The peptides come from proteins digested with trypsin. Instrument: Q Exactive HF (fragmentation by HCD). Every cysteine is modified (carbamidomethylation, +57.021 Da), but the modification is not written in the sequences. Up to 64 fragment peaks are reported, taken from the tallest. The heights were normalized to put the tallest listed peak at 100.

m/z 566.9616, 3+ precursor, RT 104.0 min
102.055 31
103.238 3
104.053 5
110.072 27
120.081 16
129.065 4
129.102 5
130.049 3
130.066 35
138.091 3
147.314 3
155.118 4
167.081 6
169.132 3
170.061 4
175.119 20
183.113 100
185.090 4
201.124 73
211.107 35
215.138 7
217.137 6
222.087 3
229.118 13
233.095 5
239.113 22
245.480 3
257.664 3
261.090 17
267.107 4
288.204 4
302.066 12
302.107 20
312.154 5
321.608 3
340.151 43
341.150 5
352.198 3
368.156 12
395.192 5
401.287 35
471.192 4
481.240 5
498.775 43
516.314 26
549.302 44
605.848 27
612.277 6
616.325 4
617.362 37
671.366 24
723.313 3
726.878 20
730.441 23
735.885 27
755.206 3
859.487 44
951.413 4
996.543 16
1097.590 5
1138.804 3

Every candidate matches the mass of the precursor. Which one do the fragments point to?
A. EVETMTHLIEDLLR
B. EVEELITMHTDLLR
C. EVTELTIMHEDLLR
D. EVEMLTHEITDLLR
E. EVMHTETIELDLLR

Option D: EVEMLTHEITDLLR.

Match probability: 99%
Assigned peaks:
m/z 175.119: y1
m/z 288.204: y2
m/z 401.287: y3
m/z 516.314: y4
m/z 617.362: y5
m/z 730.441: y6
m/z 859.487: y7
m/z 996.543: y8
m/z 498.775: y8²⁺
m/z 1097.590: y9
m/z 549.302: y9²⁺
m/z 605.848: y10²⁺
m/z 671.366: y11²⁺
m/z 735.885: y12²⁺
m/z 229.118: b2
m/z 726.878: y12-H2O²⁺
m/z 211.107: b2-H2O
m/z 340.151: b3-H2O
m/z 471.192: b4-H2O
m/z 951.413: b8-H2O
m/z 102.055: a1
m/z 201.124: a2
m/z 215.138: internal LT
m/z 233.095: internal EM-CO
m/z 239.113: internal TH
m/z 261.090: internal EM
m/z 267.107: internal HE
m/z 352.198: internal LTH
m/z 368.156: internal THE
m/z 481.240: internal LTHE
m/z 104.053: imm(M)
m/z 110.072: imm(H)